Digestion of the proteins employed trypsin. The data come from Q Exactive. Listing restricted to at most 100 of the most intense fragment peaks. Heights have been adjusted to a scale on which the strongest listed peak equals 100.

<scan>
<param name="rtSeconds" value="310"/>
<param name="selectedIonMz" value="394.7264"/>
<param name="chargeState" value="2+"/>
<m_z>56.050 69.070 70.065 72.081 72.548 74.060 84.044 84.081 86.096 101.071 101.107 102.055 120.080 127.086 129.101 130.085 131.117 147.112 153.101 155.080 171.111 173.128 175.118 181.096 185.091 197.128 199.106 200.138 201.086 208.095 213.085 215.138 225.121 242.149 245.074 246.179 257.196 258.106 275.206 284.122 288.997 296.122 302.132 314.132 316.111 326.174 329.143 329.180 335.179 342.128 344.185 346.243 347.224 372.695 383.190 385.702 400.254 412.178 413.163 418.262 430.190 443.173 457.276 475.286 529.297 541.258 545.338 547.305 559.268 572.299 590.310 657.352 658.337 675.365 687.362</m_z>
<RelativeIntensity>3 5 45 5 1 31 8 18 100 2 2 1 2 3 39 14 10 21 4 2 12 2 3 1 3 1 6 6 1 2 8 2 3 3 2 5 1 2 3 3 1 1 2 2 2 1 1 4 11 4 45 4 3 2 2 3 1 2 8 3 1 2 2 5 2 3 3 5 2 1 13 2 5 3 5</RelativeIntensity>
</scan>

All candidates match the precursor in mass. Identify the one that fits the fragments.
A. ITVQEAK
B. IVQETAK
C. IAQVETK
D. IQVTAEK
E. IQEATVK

Which one? E, IQEATVK.

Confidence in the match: 0.99
Fragment annotation:
  72.081 imm V
  74.060 imm T
  84.044 imm E-H2O
  84.081 imm K-NH3
  86.096 imm L/I
  101.071 imm Q
  101.107 imm K
  102.055 imm E
  129.101 y1-H2O
  130.085 y1-NH3
  147.112 y1
  225.121 b2-NH3
  242.149 b2
  246.179 y2
  284.122 int(EAT-H2O)
  302.132 int(EAT)
  329.143 int(QEA)
  329.180 y6-H2O++
  347.224 y3
  400.254 y4-H2O
  418.262 y4
  430.190 int(QEAT)
  529.297 y5-H2O
  547.305 y5
  657.352 y6-H2O
  658.337 y6-NH3
  675.365 y6